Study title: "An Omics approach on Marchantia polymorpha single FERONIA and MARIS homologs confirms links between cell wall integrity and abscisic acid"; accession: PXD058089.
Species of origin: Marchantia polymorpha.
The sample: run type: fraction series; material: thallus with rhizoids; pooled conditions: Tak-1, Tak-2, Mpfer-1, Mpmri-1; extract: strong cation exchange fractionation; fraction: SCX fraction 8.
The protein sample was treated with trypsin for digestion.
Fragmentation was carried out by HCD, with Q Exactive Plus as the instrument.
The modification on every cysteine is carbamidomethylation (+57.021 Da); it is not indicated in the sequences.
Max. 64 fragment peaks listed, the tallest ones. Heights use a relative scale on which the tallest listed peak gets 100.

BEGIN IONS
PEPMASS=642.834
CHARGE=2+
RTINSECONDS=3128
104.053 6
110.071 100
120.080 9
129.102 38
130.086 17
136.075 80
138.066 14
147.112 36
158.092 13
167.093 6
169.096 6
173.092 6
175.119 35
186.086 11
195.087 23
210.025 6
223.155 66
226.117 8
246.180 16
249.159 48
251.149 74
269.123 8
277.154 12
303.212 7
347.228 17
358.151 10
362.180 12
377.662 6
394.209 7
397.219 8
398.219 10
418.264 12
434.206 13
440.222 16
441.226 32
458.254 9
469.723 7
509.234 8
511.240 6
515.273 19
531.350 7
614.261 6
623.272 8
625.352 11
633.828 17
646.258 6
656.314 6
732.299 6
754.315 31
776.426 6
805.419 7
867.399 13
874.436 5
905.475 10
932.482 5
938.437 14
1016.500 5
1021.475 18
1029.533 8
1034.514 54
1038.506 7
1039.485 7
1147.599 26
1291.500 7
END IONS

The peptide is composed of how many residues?
Length: 11 residues.

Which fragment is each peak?
147.112 -> y1+; 246.180 -> y2+; 347.228 -> y3+; 418.264 -> y4+; 531.350 -> y5+; 776.426 -> y7+; 905.475 -> y8+; 1034.514 -> y9+; 1147.599 -> y10+; 251.149 -> b2+; 509.234 -> b4+; 623.272 -> b5+; 754.315 -> b6+; 377.662 -> b6++; 867.399 -> b7+; 434.206 -> b7++; 938.437 -> b8+; 469.723 -> b8++; 1039.485 -> b9+; 129.102 -> y1-H2O+; 130.086 -> y1-NH3+; 1016.500 -> y9-H2O+; 362.180 -> b3-H2O+; 1021.475 -> b9-H2O+; 511.240 -> b9-H2O++; 223.155 -> a2+; 633.828 -> p-H2O++; 173.092 -> internal-AT; 104.053 -> immonium M; 110.071 -> immonium H

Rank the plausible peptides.
HLEENMLATVK
Posterior probability: 99%
Also possible: none close

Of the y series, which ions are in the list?
y1, y2, y3, y4, y5, y7, y8, y9 and y10.

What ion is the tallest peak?
The peak at m/z 110.071 comes from immonium H, that is, the immonium ion of histidine.